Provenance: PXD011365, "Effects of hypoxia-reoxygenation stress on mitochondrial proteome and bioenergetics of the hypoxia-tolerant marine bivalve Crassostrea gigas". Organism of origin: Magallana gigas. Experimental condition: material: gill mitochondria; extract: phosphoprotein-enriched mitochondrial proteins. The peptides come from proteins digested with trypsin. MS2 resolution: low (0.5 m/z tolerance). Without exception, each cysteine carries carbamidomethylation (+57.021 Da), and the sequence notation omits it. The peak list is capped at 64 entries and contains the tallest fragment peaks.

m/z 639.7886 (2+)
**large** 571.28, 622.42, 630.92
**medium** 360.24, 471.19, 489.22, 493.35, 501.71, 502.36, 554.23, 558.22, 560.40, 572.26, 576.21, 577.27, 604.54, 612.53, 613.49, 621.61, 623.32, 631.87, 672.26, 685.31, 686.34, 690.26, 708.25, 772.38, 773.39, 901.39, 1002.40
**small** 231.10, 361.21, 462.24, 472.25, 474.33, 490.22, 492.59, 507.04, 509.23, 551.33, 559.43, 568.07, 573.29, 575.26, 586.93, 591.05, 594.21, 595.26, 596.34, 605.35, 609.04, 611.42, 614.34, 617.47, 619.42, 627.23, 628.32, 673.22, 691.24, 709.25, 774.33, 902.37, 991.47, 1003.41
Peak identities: 360.24 y3 +GQR, 474.33 y4 +N, 571.28 y5 +P, 685.31 y6 +N, 772.38 y7 +S, 1002.40 y9 +TE, 501.71 y9++, 575.26 y10++ +F, 594.21 b5, 708.25 b6 +N, 554.23 y5-NH3, 489.22 b4-H2O, 576.21 b5-H2O, 690.26 b6-H2O, 630.92 precursor-H2O++, 361.21 y3 isotope, 490.22 b4-H2O isotope, 572.26 y5 isotope, 577.27 b5-H2O isotope, 686.34 y6 isotope, 709.25 b6 isotope, 773.39 y7 isotope, 1003.41 y9 isotope
First choice: EFTESNPNGQR (prob. 0.99)
Modified residues: none | Elemental formula: C52H79N17O21 | Intensity explained: 55% | Bonds covered: 7 of 10 | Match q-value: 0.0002